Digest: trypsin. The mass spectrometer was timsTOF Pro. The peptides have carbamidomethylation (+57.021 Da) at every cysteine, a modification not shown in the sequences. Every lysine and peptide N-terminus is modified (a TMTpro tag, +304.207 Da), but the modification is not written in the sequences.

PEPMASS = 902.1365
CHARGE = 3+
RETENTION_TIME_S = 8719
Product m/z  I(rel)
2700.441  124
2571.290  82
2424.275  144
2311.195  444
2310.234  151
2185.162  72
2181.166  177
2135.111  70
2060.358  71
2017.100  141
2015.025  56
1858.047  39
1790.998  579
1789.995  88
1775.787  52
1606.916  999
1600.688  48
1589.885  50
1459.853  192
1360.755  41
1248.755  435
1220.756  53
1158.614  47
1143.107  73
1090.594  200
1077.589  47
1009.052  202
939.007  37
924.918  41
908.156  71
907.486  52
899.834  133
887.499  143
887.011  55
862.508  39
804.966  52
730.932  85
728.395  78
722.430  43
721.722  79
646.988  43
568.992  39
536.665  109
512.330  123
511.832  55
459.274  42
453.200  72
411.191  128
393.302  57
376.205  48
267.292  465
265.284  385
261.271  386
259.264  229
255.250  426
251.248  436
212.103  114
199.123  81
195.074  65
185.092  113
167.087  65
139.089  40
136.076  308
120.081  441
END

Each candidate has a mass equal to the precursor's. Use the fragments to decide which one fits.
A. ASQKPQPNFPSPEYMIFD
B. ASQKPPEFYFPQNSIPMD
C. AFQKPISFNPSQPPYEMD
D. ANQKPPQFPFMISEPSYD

(A)
Looking at matched b and y ions, we get 10 for A, 1 for B, 0 for C and 0 for D.

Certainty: 0.99
Fragment annotation: imm F at 120.081, imm Y at 136.076, internal-PS at 185.092, internal-PN at 212.103, b4^2 at 512.330, b11-H2O^2 at 887.011, b11-NH3^2 at 887.499, b13^2 at 1009.052, b14^2 at 1090.594, a6 at 1220.756, b6 at 1248.755, b8 at 1459.853, b9-NH3 at 1589.885, b9 at 1606.916, b11 at 1790.998, b13 at 2017.100, b15 at 2311.195, b16 at 2424.275